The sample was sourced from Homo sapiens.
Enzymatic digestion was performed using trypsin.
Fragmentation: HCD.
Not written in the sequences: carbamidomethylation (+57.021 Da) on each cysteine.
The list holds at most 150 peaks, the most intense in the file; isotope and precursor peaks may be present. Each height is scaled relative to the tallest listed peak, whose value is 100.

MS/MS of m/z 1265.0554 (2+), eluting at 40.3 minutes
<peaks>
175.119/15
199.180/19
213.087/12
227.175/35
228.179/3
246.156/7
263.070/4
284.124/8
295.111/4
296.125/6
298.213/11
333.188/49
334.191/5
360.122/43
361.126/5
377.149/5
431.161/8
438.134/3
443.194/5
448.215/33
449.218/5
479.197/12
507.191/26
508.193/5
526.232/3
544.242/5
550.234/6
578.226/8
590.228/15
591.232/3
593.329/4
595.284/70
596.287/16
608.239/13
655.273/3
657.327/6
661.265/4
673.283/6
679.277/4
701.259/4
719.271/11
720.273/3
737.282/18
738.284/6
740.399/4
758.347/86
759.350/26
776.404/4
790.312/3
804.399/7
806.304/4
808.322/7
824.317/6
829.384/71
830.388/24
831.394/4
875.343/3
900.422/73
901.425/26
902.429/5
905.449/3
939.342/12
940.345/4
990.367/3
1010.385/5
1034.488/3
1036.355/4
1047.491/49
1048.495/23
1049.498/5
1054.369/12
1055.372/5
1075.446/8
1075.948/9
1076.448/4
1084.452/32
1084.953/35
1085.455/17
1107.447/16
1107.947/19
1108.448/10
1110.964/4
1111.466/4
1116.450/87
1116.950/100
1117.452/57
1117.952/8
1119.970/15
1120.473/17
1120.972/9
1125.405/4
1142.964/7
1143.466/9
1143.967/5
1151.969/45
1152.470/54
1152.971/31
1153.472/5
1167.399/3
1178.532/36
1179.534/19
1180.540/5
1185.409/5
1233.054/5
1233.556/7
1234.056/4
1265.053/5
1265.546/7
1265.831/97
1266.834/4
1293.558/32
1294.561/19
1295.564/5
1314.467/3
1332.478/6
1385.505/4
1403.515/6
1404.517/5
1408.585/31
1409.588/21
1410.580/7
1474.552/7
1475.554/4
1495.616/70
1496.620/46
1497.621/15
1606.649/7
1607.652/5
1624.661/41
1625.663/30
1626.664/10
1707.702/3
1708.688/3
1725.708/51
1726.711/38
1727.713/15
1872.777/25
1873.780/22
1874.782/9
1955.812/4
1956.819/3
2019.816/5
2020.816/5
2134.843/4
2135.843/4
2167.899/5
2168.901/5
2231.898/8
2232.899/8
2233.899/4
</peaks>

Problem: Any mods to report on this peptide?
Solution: The answer is yes: oxidation on M6.

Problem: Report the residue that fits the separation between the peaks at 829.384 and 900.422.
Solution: Observed 71.038, residue mass 71.037, matched to alanine (A).

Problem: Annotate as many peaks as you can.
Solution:
mz,ion
175.119,y1 +R
246.156,y2 +A
333.188,y3 +S
448.215,y4 +D
595.284,y5 +F
758.347,y6 +Y
829.384,y7 +A
900.422,y8 +A
1047.491,y9 +F
1178.532,y10 +M
1293.558,y11 +D
1408.585,y12 +D
1495.616,y13 +S
1624.661,y14 +E
1725.708,y15 +T
1872.777,y16 +F
2019.816,y17 +M(ox)
2134.843,y18 +D
2231.898,y19 +P
1116.450,y19 2+
1151.969,y20 2+ +A
227.175,b2 +LL
298.213,b3 +A
657.327,b6 +PDM(ox)
804.399,b7 +F
905.449,b8 +T
1034.488,b9 +E
1606.649,y14-H2O
1707.702,y15-H2O
1955.812,y17-CH4SO
2167.899,y19-CH4SO
1084.452,y19-CH4SO 2+
1107.447,y19-H2O 2+
1119.970,y20-CH4SO 2+
1142.964,y20-H2O 2+
593.329,b6-CH4SO
740.399,b7-CH4SO
199.180,a2
776.404,a7
1233.054,prec-CH4SO 2+
1265.053,prec 2+
213.087,int. PD
263.070,int. DM(ox)
284.124,int. APD
295.111,int. M(ox)F
360.122,int. PDM(ox)
431.161,int. APDM(ox)
507.191,int. PDM(ox)F
608.239,int. PDM(ox)FT
737.282,int. PDM(ox)FTE
228.179,b2 M+1
334.191,y3 M+1
361.126,int. PDM(ox) M+1
449.218,y4 M+1
508.193,int. PDM(ox)F M+1
596.287,y5 M+1
738.284,int. PDM(ox)FTE M+1
759.350,y6 M+1
830.388,y7 M+1
831.394,y7 M+2
901.425,y8 M+1
902.429,y8 M+2
1048.495,y9 M+1
1049.498,y9 M+2
1084.953,y19-CH4SO 2+ M+1
1085.455,y19-CH4SO 2+ M+2
1107.947,y19-H2O 2+ M+1
1108.448,y19-H2O 2+ M+2
1116.950,y19 2+ M+1
1117.452,y19 2+ M+2
1117.952,y19 2+ M+3
1120.473,y20-CH4SO 2+ M+1
1120.972,y20-CH4SO 2+ M+2
1143.466,y20-H2O 2+ M+1
1143.967,y20-H2O 2+ M+2
1152.470,y20 2+ M+1
1152.971,y20 2+ M+2
1153.472,y20 2+ M+3
1179.534,y10 M+1
1180.540,y10 M+2
1233.556,prec-CH4SO 2+ M+1
1234.056,prec-CH4SO 2+ M+2
1265.546,prec 2+ M+1
1294.561,y11 M+1
1295.564,y11 M+2
1409.588,y12 M+1
1410.580,y12 M+2
1496.620,y13 M+1
1497.621,y13 M+2
1607.652,y14-H2O M+1
1625.663,y14 M+1
1626.664,y14 M+2
1726.711,y15 M+1
1727.713,y15 M+2
1873.780,y16 M+1
1874.782,y16 M+2
1956.819,y17-CH4SO M+1
2020.816,y17 M+1
2135.843,y18 M+1
2168.901,y19-CH4SO M+1
2232.899,y19 M+1
2233.899,y19 M+2

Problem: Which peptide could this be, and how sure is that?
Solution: LLAPDM(ox)FTESDDMFAAYFDSAR
Reliability: 99%

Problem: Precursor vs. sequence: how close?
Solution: Calculated m/z: 1265.0511; error: +3.4 ppm.

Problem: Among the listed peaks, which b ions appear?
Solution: b2, b3, b6, b7, b8 and b9.

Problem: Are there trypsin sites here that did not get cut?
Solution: Zero missed sites.